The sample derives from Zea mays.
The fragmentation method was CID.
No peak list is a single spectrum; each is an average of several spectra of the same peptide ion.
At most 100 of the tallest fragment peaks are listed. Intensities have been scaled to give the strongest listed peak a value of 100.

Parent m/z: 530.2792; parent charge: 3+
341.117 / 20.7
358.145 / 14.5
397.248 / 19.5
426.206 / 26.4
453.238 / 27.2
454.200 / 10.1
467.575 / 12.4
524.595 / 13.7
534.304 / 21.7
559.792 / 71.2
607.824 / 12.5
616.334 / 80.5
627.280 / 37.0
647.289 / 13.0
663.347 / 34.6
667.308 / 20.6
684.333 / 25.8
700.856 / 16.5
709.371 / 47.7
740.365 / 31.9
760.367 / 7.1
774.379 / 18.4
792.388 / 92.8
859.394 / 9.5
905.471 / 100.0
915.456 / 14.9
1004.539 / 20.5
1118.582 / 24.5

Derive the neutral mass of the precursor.
The value is 1587.816 Da, the product of (m/z − 1.00728) and 3.

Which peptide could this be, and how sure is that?
GNWLNVIEEHHLK [99%]

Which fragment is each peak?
{"397.248": "y3", "534.304": "y4", "663.347": "y5", "792.388": "y6", "905.471": "y7", "453.238": "y7(2+)", "1004.539": "y8", "1118.582": "y9", "559.792": "y9(2+)", "616.334": "y10(2+)", "709.371": "y11(2+)", "358.145": "b3", "684.333": "b6", "774.379": "y6-H2O", "607.824": "y10-NH3(2+)", "700.856": "y11-NH3(2+)", "341.117": "b3-NH3", "454.200": "b4-NH3", "667.308": "b6-NH3", "524.595": "precursor-NH3(3+)"}

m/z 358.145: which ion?
Identity of m/z 358.145: b3 - the first 3 residues (GNW), charge 1+.

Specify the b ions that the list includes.
b3 and b6.